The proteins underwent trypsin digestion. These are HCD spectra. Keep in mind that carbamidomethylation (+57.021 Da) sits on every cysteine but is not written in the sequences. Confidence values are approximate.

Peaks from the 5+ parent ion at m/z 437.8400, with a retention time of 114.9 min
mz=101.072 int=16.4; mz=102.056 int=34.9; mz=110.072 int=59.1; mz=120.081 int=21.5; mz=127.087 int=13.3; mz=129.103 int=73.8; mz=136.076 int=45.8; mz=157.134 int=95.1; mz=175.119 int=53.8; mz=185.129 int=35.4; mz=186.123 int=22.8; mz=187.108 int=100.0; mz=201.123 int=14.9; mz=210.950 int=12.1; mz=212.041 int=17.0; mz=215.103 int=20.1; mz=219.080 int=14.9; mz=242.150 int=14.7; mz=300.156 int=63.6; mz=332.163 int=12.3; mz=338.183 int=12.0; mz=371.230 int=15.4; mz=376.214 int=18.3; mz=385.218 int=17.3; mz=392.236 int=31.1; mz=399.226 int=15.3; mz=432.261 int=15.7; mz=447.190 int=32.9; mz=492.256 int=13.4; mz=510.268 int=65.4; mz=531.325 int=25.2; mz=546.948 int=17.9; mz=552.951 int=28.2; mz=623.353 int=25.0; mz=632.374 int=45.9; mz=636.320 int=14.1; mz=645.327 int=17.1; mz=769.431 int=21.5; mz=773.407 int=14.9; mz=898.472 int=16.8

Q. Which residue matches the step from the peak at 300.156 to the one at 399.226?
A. gap=99.070; residue=valine (V); residue mass=99.068

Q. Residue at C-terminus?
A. Arginine, i.e. R.

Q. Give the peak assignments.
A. y1 175.12 | y3 432.26 | y4 531.33 | y5 632.37 | y6 769.43 | y6²⁺ 385.22 | y7 898.47 | y10²⁺ 645.33 | y12³⁺ 492.26 | y13²⁺ 773.41 | b2 185.13 | b3 300.16 | b4 399.23 | y6-H2O²⁺ 376.21 | y10-H2O²⁺ 636.32 | a2 157.13 | a4 371.23 | int. GK 186.12 | int. DV-CO 187.11 | int. TV 201.12 | int. DV 215.10 | int. IQ 242.15 | int. HTV 338.18 | imm Q 101.07 | imm E 102.06 | imm H 110.07 | imm Y 136.08

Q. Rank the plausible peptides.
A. ALDVIQAGKEYVEHTVKER - high

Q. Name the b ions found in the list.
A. b2, b3 and b4.

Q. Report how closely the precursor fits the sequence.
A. Error +4.4 ppm vs. calculated m/z 437.8381.

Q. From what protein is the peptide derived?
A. DnaJ homolog subfamily C member 8 (DNAJC8, O75937), residues 119 to 137.

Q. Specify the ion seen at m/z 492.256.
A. m/z 492.256 is identified as y12³⁺, representing the last 12 residues (GKEYVEHTVKER), charge 3+.